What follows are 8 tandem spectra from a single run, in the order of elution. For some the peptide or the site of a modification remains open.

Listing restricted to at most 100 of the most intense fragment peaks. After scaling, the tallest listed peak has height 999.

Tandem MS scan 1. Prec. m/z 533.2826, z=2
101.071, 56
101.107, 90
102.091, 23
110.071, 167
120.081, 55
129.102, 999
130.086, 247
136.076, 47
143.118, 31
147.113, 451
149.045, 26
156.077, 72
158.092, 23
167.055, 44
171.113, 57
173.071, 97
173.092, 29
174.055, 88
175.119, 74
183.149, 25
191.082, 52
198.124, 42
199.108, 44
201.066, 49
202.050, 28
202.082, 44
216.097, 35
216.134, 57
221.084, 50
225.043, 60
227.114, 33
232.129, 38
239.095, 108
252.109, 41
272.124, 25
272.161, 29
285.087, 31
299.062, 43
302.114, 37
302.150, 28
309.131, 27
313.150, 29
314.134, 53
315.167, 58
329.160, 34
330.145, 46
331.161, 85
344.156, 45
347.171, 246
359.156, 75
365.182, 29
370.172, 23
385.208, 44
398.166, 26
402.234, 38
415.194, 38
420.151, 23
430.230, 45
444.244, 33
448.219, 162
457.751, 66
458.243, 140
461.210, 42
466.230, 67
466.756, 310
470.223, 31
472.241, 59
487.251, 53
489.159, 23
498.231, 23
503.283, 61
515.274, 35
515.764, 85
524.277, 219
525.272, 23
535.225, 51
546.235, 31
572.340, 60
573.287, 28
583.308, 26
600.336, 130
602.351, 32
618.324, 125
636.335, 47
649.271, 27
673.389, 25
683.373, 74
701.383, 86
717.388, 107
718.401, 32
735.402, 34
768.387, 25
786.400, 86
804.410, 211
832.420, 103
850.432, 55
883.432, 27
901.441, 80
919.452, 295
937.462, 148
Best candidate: KSDVGITW[+31.9898]K (highly likely, 90%)
Matched intensity: 58%; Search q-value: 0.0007; Source protein: Inhibitor of carbonic anhydrase (Inhca, Q9DBD0)
Fragment assignments:
147.113 → y1+
365.182 → y2+
466.230 → y3+
636.335 → y5+
735.402 → y6+
850.432 → y7+
937.462 → y8+
216.134 → b2+
331.161 → b3+
430.230 → b4+
487.251 → b5+
600.336 → b6+
701.383 → b7+
919.452 → b8+
129.102 → y1-H2O+
130.086 → y1-NH3+
347.171 → y2-H2O+
448.219 → y3-H2O+
618.324 → y5-H2O+
717.388 → y6-H2O+
832.420 → y7-H2O+
198.124 → b2-H2O+
199.108 → b2-NH3+
313.150 → b3-H2O+
314.134 → b3-NH3+
470.223 → b5-NH3+
583.308 → b6-NH3+
683.373 → b7-H2O+
901.441 → b8-H2O+
101.107 → a1+
402.234 → a4+
572.340 → a6+
673.389 → a7+
524.277 → precursor-H2O++
272.124 → internal DVG
272.161 → internal GIT
359.156 → internal SDVG
385.208 → internal DVGI

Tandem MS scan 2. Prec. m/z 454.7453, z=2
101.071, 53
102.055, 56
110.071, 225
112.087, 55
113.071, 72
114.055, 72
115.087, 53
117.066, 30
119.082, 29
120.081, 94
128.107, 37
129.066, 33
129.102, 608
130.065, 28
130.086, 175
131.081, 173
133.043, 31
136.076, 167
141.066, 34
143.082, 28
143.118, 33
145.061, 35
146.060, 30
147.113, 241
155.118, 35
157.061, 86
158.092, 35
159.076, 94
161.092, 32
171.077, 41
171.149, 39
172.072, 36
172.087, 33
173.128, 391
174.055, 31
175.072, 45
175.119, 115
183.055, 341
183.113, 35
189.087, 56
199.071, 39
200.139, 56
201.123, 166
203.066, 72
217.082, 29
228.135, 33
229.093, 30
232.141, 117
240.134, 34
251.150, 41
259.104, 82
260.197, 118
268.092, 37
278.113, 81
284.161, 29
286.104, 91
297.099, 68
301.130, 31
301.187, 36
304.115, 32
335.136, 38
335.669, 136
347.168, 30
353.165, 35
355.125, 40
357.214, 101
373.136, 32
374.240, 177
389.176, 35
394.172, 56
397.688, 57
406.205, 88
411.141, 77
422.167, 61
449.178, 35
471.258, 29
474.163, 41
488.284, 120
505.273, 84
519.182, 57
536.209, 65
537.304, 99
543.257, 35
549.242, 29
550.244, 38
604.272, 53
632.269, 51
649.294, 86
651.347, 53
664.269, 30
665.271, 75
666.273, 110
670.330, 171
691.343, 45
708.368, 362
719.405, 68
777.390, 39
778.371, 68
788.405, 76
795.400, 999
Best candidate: ISGNYNLK (almost certain, 99%)
Matched intensity: 47%; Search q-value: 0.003; Source protein: Alpha-1-antitrypsin 1-4 (Serpina1d, Q00897)
Fragment assignments:
147.113 → y1+
260.197 → y2+
374.240 → y3+
537.304 → y4+
651.347 → y5+
708.368 → y6+
795.400 → y7+
201.123 → b2+
649.294 → b6+
129.102 → y1-H2O+
130.086 → y1-NH3+
357.214 → y3-NH3+
691.343 → y6-NH3+
777.390 → y7-H2O+
778.371 → y7-NH3+
183.113 → b2-H2O+
240.134 → b3-H2O+
632.269 → b6-NH3+
173.128 → a2+
259.104 → internal SGN
335.136 → internal GNY
422.167 → internal SGNY
449.178 → internal GNYN
136.076 → Imm-Y

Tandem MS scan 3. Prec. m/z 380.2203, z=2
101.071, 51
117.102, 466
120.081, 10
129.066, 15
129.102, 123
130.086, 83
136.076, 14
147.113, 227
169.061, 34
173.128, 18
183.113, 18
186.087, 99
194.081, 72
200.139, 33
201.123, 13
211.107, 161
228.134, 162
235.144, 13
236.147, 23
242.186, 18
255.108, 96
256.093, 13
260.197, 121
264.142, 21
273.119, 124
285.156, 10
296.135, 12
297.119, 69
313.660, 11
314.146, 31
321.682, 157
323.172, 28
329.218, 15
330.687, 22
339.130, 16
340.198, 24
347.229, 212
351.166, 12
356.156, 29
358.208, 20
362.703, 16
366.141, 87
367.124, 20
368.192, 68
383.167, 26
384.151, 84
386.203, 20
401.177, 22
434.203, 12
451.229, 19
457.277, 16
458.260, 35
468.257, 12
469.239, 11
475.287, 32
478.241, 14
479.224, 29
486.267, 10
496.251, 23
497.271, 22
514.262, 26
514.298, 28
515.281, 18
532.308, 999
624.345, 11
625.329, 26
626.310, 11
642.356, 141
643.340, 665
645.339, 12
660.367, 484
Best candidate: VQGQSLK (almost certain, 99%)
Matched intensity: 75%; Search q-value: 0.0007
Fragment assignments:
147.113 → y1+
260.197 → y2+
347.229 → y3+
475.287 → y4+
532.308 → y5+
660.367 → y6+
330.687 → y6++
228.134 → b2+
285.156 → b3+
129.102 → y1-H2O+
130.086 → y1-NH3+
242.186 → y2-H2O+
329.218 → y3-H2O+
457.277 → y4-H2O+
458.260 → y4-NH3+
514.298 → y5-H2O+
515.281 → y5-NH3+
642.356 → y6-H2O+
643.340 → y6-NH3+
321.682 → y6-H2O++
211.107 → b2-NH3+
200.139 → a2+
173.128 → internal SL-CO
183.113 → internal SL-H2O
186.087 → internal QG
201.123 → internal SL
255.108 → internal GQS-H2O
273.119 → internal GQS
314.146 → internal QGQ
386.203 → internal GQSL
401.177 → internal QGQS
101.071 → Imm-Q

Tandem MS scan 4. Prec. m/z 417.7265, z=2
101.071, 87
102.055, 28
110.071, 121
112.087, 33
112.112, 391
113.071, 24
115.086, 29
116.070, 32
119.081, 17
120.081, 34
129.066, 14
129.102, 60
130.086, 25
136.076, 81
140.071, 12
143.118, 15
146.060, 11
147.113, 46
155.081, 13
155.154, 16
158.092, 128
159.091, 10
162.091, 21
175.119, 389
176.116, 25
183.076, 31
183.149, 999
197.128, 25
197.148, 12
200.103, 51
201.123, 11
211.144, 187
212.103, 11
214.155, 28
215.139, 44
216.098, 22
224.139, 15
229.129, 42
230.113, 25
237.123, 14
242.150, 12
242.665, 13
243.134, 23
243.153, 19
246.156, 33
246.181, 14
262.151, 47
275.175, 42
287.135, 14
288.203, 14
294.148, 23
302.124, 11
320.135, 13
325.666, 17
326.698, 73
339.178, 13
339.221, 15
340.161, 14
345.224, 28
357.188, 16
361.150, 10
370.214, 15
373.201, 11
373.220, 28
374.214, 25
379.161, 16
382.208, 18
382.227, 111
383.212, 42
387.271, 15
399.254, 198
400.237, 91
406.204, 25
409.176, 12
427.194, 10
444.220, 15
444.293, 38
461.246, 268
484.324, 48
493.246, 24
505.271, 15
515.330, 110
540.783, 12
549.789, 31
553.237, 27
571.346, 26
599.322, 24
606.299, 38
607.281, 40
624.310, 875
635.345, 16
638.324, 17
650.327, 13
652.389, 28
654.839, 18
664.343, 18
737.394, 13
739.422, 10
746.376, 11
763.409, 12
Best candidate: none found

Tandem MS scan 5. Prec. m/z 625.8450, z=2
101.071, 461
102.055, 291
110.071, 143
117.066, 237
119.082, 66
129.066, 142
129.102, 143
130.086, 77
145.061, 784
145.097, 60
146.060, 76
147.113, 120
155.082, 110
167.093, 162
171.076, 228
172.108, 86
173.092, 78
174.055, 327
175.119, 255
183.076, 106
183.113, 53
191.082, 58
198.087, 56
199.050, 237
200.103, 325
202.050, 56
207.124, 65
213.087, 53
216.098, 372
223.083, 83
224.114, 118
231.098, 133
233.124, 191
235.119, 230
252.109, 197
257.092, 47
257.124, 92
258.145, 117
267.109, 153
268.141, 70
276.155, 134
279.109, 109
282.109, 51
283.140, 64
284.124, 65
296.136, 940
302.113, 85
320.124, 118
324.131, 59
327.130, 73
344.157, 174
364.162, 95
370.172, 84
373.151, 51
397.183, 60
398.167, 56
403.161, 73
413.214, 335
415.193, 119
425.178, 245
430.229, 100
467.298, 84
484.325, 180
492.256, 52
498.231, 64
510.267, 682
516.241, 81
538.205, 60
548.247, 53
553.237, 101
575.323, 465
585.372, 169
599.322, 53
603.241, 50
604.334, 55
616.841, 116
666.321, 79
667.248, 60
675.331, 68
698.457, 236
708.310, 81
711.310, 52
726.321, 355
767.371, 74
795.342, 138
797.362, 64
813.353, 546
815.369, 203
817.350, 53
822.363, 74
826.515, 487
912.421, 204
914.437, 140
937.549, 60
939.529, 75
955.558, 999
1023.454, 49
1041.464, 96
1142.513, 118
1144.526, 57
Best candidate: TH[+57.0215]EQLTPLVR (highly likely, 90%)
Matched intensity: 34%; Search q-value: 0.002; Source protein: Apolipoprotein A-II (Apoa2, P09813)
Fragment assignments:
175.119 → y1+
484.325 → y4+
585.372 → y5+
698.457 → y6+
826.515 → y7+
955.558 → y8+
575.323 → y9++
296.136 → b2+
425.178 → b3+
553.237 → b4+
666.321 → b5+
767.371 → b6+
467.298 → y4-NH3+
937.549 → y8-H2O+
268.141 → a2+
397.183 → a3+
616.841 → precursor-H2O++
101.071 → Imm-Q
102.055 → Imm-E
110.071 → Imm-H

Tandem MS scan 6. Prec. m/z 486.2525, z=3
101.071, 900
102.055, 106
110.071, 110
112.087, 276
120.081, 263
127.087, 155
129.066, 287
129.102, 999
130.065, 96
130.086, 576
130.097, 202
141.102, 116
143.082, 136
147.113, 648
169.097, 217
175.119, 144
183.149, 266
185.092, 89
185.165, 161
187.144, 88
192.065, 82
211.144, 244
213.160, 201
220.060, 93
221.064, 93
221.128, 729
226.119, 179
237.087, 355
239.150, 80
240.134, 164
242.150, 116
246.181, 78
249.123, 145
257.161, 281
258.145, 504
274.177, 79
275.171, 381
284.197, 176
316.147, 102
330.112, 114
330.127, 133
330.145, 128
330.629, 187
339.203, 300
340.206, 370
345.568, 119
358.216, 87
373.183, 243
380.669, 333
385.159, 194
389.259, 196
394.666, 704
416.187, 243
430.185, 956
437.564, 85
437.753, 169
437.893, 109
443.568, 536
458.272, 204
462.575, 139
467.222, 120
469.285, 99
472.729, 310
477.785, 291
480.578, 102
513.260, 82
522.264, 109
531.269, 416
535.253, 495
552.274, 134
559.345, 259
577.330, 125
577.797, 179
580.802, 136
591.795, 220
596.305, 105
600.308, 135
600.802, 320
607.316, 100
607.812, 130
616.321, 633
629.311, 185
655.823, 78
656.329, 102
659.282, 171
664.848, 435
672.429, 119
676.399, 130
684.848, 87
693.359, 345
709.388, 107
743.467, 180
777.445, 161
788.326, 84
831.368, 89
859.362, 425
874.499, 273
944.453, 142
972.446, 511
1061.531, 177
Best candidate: AGPAVPQEAIPLQK with a calcium ion in place of two protons (+37.947 Da); the site is not settled (highly likely, 90%)
Fragment assignments:
147.113 → y1+
275.171 → y2+
1061.531 → y9+
531.269 → y9++
580.802 → y10++
616.321 → y11++
664.848 → y12++
443.568 → y12+++
693.359 → y13++
462.575 → y13+++
129.066 → b2+
226.119 → b3+
788.326 → b8+
859.362 → b9+
972.446 → b10+
129.102 → y1-H2O+
130.086 → y1-NH3+
257.161 → y2-H2O+
258.145 → y2-NH3+
522.264 → y9-H2O++
607.316 → y11-H2O++
607.812 → y11-NH3++
656.329 → y12-NH3++
684.848 → y13-NH3++
101.071 → a2+
831.368 → a9+
944.453 → a10+
480.578 → precursor-NH3+++
339.203 → internal PLQ

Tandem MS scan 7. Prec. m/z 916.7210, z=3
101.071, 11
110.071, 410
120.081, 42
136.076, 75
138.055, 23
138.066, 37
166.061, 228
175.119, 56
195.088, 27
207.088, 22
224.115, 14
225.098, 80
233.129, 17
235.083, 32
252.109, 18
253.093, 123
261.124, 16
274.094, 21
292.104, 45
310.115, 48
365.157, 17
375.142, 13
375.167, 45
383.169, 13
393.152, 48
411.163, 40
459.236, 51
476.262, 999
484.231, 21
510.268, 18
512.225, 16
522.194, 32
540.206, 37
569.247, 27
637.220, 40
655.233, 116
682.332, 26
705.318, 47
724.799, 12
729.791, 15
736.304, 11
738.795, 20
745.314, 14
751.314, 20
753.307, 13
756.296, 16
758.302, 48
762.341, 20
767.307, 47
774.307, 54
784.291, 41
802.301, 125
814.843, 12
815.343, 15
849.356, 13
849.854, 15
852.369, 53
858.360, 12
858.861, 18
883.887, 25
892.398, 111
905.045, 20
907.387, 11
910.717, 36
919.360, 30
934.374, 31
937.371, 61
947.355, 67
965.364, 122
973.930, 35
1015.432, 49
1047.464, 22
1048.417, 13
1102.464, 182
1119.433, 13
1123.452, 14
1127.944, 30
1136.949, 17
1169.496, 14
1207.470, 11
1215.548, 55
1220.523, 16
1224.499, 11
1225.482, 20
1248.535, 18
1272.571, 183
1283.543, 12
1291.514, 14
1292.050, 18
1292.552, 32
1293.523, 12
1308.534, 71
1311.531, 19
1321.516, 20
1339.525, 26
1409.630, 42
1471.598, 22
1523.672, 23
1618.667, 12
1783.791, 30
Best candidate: [+27.9949]-HSGTEDFYPYNHGISYTC[+57.0215]DPGFR (highly likely, 85%) / other (less likely, 15%)
Matched intensity: 90%; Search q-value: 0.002
Fragment assignments:
175.119 → y1+
476.262 → y4+
751.314 → y6+
852.369 → y7+
1015.432 → y8+
1102.464 → y9+
1215.548 → y10+
1272.571 → y11+
1409.630 → y12+
705.318 → y12++
1523.672 → y13+
762.341 → y13++
1783.791 → y15+
892.398 → y15++
973.930 → y16++
1047.464 → y17++
1169.496 → y19++
1248.535 → y21++
1292.050 → y22++
166.061 → b1+
253.093 → b2+
310.115 → b3+
411.163 → b4+
540.206 → b5+
655.233 → b6+
802.301 → b7+
965.364 → b8+
1225.482 → b10+
1339.525 → b11+
738.795 → b12++
767.307 → b13++
1136.949 → b19++
459.236 → y4-NH3+
883.887 → y15-NH3++
1283.543 → y22-NH3++
235.083 → b2-H2O+
292.104 → b3-H2O+
393.152 → b4-H2O+
522.194 → b5-H2O+
637.220 → b6-H2O+
784.291 → b7-H2O+
947.355 → b8-H2O+
1207.470 → b10-H2O+
1321.516 → b11-H2O+
729.791 → b12-H2O++
758.302 → b13-H2O++
814.843 → b14-H2O++
815.343 → b14-NH3++
858.360 → b15-H2O++
1127.944 → b19-H2O++
138.066 → a1+
225.098 → a2+
383.169 → a4+
774.307 → a7+
937.371 → a8+
1311.531 → a11+
910.717 → precursor-H2O+++
195.088 → internal HG
224.115 → internal NH-CO
233.129 → internal YP-CO
252.109 → internal NH
261.124 → internal YP
375.167 → internal PYN
512.225 → internal PYNH
569.247 → internal PYNHG
682.332 → internal PYNHGI
110.071 → Imm-H
120.081 → Imm-F
136.076 → Imm-Y
858.861 → b15-H2O++ isotope
1292.552 → y22++ isotope

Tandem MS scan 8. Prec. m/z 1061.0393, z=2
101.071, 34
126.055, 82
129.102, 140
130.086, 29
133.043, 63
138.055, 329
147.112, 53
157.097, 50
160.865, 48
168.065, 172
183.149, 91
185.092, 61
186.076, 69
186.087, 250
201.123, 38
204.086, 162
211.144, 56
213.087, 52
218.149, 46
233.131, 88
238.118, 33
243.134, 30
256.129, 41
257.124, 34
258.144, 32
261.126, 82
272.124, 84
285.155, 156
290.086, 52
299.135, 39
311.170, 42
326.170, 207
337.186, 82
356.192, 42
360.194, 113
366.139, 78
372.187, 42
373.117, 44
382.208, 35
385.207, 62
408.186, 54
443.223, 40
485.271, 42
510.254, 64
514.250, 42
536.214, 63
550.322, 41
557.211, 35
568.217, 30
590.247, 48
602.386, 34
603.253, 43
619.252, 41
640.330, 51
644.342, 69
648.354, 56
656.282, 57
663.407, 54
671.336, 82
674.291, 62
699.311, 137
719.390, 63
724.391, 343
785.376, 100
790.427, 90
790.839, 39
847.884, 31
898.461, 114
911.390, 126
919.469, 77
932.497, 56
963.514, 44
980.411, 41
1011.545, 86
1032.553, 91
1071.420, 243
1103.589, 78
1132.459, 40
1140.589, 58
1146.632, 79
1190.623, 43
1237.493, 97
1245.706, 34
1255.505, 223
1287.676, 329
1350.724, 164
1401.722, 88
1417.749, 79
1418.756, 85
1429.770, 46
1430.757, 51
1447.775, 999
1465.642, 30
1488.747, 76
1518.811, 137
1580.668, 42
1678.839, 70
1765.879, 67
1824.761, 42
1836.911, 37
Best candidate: GQVASC[+57.0215]APPLEILNGEIN[-17.0265]GAK (more likely than not, 65%) / other (less likely, 35%)
Fragment assignments:
147.112 → y1+
218.149 → y2+
372.187 → y4+
485.271 → y5+
671.336 → y7+
785.376 → y8+
898.461 → y9+
1011.545 → y10+
1140.589 → y11+
1350.724 → y13+
1447.775 → y14+
724.391 → y14++
1518.811 → y15+
1678.839 → y16+
1765.879 → y17+
1836.911 → y18+
186.087 → b2+
285.155 → b3+
356.192 → b4+
443.223 → b5+
603.253 → b6+
674.291 → b7+
129.102 → y1-H2O+
130.086 → y1-NH3+
201.123 → y2-NH3+
258.144 → y3-NH3+
1429.770 → y14-H2O+
1430.757 → y14-NH3+
656.282 → b7-H2O+
550.322 → internal PPLEI
663.407 → internal PPLEIL
101.071 → Imm-Q
133.043 → Imm-C(cam)

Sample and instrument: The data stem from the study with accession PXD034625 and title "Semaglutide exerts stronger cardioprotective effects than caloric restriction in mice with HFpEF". The biological source of the sample is Mus musculus. Proteins from plasma digested with trypsin, peptides fractionated offline (Dionex Ultimate 3000), separated by Easy-nLC 1200 and measured on Orbitrap Exploris 480 or Q Exactive HF; DDA library runs, DIA for samples. Recorded for this sample: material: blood plasma. The digesting enzyme was trypsin. These are HCD spectra.